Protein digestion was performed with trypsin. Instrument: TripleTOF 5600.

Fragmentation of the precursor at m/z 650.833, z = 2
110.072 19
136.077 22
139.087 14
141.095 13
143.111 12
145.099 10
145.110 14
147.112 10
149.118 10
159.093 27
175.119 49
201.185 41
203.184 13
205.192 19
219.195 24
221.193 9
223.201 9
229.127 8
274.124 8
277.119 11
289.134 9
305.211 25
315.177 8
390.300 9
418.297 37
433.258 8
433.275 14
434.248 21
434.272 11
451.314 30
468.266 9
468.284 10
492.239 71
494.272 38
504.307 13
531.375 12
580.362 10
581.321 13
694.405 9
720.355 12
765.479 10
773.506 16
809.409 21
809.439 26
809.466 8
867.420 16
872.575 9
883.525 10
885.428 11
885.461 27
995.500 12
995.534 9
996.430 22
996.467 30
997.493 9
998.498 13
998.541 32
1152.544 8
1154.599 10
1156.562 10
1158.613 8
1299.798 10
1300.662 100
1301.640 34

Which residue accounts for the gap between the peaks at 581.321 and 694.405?
gap=113.084; residue=leucine or isoleucine (L/I); residue mass=113.084

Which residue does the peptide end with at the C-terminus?
R = arginine.

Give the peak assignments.
175.119	y1 +R
492.239	y3 +WM
720.355	y5 +ID
867.420	y6 +F
434.248	b1 +[iTRAQ8plex]-E
581.321	b2 +F
694.405	b3 +I
809.439	b4 +D
995.500	b5 +W
289.134	y2-NH3
1300.662	parent
159.093	imm(W)
305.211	cleaved tag

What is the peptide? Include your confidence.
[iTRAQ8plex]-EFIDWMR [almost certain, 99%]